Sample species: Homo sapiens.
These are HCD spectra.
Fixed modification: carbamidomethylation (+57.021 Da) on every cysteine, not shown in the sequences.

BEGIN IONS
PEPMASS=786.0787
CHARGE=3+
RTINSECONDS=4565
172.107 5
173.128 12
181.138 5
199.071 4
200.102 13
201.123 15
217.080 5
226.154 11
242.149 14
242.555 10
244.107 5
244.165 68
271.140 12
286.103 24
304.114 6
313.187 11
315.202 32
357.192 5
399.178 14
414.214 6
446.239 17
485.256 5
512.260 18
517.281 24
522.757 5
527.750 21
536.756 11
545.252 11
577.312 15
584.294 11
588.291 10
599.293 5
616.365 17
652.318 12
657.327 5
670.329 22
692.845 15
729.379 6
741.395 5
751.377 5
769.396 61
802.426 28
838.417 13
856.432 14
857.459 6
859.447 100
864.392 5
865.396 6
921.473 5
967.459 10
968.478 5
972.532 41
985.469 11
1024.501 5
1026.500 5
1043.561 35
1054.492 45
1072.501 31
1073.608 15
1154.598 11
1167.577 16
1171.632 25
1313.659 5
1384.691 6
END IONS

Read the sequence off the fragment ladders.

The precursor appears at m/z 786.0787 with charge 3+; its neutral mass is 2355.214 Da.

With water plus a proton (19.018) as the starting point, the y ladder from the C-terminus reads:
y2 244.165: +225.147 = a gap (could be K + P, in either order)
y3 315.202: +71.037 = A
y4 446.239: +131.037 = M
y5 517.281: +71.042 = A
y7 802.426: +285.145 = a gap (could be E + R, or V + W, in either order)
y8 859.447: +57.021 = G
y9 972.532: +113.085 = L/I
y10 1043.561: +71.029 = A
y11 1171.632: +128.071 = Q
How far from the last y ion to MH+? 1184.59 = an unresolved gap

b ions in order from the N-terminus, measured from a proton (1.007):
b 399.178: +398.171 = an unresolved gap
b 512.260: +113.082 = L/I
b 599.293: +87.033 = S
b 670.329: +71.036 = A
b 769.396: +99.067 = V
b 856.432: +87.036 = S
b 985.469: +129.037 = E
b 1072.501: +87.032 = S
b 1384.691: +312.190 = tentatively R + R

Joining the ladders at b 1072.501 and y 1171.632: 113.10 = L/I

What the steps support is <398.171>LSAVSESLQALG<285.145>AMA<225.147>; they leave the rest open. Mass does not tell L from I, so L stands for either.

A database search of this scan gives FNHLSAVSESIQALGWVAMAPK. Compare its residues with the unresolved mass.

FNH weighs 398.170, for the gap of 398.171.
WV weighs 285.148, for the gap of 285.145.
PK weighs 225.148, for the gap of 225.147.
Calculated mass 2355.205 Da; observed 2355.214 Da.

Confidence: confident
Marked peaks:
mz,ion
172.11,internal QA-28
173.13,internal LS-28
199.07,internal SE-18
200.10,internal QA
201.12,internal LS
217.08,internal SE
226.15,y2-18
242.15,internal IQ
244.11,b2-18
244.17,y2
286.10,internal SES-18
304.11,internal SES
313.19,internal IQA
315.20,y3
357.19,internal LGW
399.18,b3
414.21,internal GWVA
446.24,y4
512.26,b4
517.28,y5
527.75,b10-18(2+)
536.76,b10(2+)
584.29,b11-18(2+)
599.29,b5
652.32,b6-18
657.33,b12(2+)
670.33,b6
692.85,b13(2+)
769.40,b7
802.43,y7
838.42,b8-18
856.43,b8
859.45,y8
967.46,b9-18
972.53,y9
985.47,b9
1043.56,y10
1054.49,b10-18
1072.50,b10
1154.60,y11-17
1167.58,b11-18
1171.63,y11
1384.69,b13